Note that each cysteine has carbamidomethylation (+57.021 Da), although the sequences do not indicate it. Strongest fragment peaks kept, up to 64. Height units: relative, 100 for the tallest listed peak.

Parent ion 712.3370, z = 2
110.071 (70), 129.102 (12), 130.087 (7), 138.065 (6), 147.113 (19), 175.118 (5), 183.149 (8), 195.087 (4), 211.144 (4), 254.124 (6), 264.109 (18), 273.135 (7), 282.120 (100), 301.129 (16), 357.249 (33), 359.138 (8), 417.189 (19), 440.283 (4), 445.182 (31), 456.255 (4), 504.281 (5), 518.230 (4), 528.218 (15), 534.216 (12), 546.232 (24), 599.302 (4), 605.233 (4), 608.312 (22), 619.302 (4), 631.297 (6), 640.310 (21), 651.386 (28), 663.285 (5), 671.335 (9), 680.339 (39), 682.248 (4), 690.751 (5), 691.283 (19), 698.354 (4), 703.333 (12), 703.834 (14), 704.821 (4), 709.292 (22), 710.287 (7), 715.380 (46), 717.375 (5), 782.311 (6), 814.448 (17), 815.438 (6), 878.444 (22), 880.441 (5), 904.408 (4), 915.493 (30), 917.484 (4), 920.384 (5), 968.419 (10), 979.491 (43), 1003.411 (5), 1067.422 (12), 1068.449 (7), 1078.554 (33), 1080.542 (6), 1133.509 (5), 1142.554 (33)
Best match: SGHYTYPNM(+15.99)PLK
Conf.: 99%
Chemical formula: C64H94N16O19S
Theoretical neutral mass: 1422.6602 Da
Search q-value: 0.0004
Observed mass: 1422.659 Da
Specificity: one end was not made by the enzyme
Marked peaks: 147.113 y1, 357.249 y3, 504.281 y4, 715.380 y6, 878.444 y7, 979.491 y8, 1142.554 y9, 640.310 y10^2+, 282.120 b3, 445.182 b4, 546.232 b5, 709.292 b6, 920.384 b8, 1067.422 b9, 534.216 b9^2+, 129.102 y1-18, 130.087 y1-17, 440.283 y4-64, 651.386 y6-64, 698.354 y6-17, 814.448 y7-64, 915.493 y8-64, 1078.554 y9-64, 608.312 y10-64^2+, 264.109 b3-18, 528.218 b5-18, 691.283 b6-18, 254.124 a3, 417.189 a4, 680.339 p-64^2+, 703.333 p-18^2+, 183.149 PL-28 internal, 195.087 GH internal, 211.144 PL internal, 273.135 HY-28 internal, 301.129 HY internal, 359.138 PNM(+15.99) internal, 110.071 imm. H, 703.834 p-18^2+ 13C

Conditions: The sample originates from Scophthalmus maximus. The digestion used trypsin. Acquisition details: instrument Q Exactive HF, fragmentation HCD.